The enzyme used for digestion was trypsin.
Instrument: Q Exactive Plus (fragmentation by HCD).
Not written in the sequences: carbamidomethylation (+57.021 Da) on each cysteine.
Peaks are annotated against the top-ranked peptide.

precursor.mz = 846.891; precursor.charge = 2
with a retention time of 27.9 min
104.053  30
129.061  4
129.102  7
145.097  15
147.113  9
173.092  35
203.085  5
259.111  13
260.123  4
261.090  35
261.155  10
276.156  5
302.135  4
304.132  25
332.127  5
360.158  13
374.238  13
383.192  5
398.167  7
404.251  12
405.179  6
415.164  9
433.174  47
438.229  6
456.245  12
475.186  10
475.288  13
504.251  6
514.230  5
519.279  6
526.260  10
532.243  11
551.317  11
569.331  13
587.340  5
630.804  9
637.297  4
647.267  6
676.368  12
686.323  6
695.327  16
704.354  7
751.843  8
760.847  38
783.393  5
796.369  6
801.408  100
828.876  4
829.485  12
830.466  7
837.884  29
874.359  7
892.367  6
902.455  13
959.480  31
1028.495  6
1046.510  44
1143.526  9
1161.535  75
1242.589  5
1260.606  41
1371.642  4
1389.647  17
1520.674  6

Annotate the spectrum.
147.113,y1
276.156,y2
404.251,y3
519.279,y4
704.354,y7
801.408,y8
902.455,y9
959.480,y10
1046.510,y11
1161.535,y12
1260.606,y13
630.804,y13++
1389.647,y14
695.327,y14++
1520.674,y15
760.847,y15++
796.369,y16++
173.092,b2
304.132,b3
433.174,b4
532.243,b5
647.267,b6
892.367,b9
129.102,y1-H2O
783.393,y8-H2O
1028.495,y11-H2O
1143.526,y12-H2O
1242.589,y13-H2O
1371.642,y14-H2O
686.323,y14-H2O++
751.843,y15-H2O++
415.164,b4-H2O
514.230,b5-H2O
874.359,b9-H2O
145.097,a2
405.179,a4
504.251,a5
837.884,precursor-H2O++
203.085,internal AM
261.090,internal ME
302.135,internal VDS
332.127,internal AME
360.158,internal MEV
398.167,internal PGGAD
475.186,internal MEVD
526.260,internal PGGADK
104.053,Imm-M

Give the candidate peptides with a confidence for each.
TAMEVDSGTPGGADKEK (prob. 0.99)

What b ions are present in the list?
b2, b3, b4, b5, b6 and b9.

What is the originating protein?
H/ACA ribonucleoprotein complex subunit 2 (AXG93_1962s1750, A0A176WDK1), residues 2 to 18.

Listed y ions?
y1, y2, y3, y4, y7, y8, y9, y10, y11, y12, y13, y14, y15 and y16.